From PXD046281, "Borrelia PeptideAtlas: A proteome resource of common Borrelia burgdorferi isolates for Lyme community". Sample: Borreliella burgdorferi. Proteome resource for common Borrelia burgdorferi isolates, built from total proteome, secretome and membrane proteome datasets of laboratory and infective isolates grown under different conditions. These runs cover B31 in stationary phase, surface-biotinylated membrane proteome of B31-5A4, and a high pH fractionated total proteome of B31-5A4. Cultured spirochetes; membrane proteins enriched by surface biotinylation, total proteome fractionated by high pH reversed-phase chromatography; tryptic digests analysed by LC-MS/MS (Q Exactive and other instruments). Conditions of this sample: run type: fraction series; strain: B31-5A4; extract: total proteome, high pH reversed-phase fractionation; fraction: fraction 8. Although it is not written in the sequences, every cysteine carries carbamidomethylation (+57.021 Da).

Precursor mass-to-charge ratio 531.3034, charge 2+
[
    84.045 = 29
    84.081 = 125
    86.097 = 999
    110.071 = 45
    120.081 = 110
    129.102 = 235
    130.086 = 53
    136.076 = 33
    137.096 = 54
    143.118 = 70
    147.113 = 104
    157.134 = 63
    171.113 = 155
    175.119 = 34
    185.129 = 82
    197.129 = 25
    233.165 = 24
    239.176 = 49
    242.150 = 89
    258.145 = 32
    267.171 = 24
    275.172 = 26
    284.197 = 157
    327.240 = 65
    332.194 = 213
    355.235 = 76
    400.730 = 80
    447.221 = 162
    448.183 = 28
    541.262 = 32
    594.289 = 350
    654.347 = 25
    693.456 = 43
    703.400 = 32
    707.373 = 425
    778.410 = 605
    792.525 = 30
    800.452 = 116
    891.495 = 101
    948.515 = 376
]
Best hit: none found
Measured neutral mass: 1060.592 Da